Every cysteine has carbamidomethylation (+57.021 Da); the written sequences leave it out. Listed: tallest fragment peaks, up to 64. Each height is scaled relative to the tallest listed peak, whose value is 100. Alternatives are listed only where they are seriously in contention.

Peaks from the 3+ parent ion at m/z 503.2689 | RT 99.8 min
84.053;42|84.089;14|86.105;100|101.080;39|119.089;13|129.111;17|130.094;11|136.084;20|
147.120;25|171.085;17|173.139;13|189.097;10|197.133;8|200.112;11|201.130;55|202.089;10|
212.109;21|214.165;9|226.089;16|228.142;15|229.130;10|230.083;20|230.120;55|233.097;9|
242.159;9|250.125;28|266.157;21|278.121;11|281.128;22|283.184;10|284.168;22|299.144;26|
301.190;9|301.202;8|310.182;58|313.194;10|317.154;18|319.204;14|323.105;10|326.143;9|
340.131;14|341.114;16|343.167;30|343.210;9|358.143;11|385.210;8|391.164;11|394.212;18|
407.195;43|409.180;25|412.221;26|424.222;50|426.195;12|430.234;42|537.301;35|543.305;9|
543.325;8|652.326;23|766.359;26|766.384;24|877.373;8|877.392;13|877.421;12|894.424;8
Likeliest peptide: LSTQIAQNDINYK
Estimated confidence: 0.99
Modified residues: none
Calculated mass: 1506.7678 Da
Error: +11.3 ppm
Backbone bonds with an ion: 8 of 12
Protein: Translation initiation factor IF-3 (infC, P55973)
Position in protein: 91-103
Neutral mass: 1506.785 Da
Annotation: 310.18 y2, 407.20 y3-17, 412.22 b4-18, 424.22 y3, 430.23 b4, 537.30 y4, 543.31 b5, 652.33 y5, 766.38 y6, 877.39 y7-17, 894.42 y7

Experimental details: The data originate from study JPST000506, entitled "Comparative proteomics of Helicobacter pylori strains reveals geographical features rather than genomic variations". Conditions of this sample: organism: Helicobacter pylori. Digestion of the proteins employed trypsin.